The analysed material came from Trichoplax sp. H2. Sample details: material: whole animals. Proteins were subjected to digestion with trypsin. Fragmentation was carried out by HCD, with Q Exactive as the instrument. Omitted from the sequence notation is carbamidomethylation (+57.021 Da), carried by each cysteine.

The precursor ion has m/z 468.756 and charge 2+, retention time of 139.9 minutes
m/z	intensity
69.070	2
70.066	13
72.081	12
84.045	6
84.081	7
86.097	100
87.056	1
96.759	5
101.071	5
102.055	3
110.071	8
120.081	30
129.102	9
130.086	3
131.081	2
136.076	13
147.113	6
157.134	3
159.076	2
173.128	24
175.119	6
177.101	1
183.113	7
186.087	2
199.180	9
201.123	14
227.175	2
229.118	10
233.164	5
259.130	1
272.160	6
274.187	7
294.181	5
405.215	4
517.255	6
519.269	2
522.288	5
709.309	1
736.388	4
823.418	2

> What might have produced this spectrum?
LDSVVEFK
Confidence in the match: firm, 99%
Close rivals: none

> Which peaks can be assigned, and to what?
72.081: immonium V
84.045: immonium E-H2O
84.081: immonium K-NH3
86.097: immonium L/I
102.055: immonium E
120.081: immonium F
129.102: y1-H2O
130.086: y1-NH3
147.113: y1
201.123: a2
229.118: b2
294.181: y2
405.215: y3-H2O
522.288: y4
823.418: y7

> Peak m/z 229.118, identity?
For m/z 229.118, the assignment is b2: the first 2 residues (LD), charge 1+.

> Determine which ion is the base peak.
That peak, m/z 86.097, is immonium L/I: the immonium ion of leucine or isoleucine.

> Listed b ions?
b2.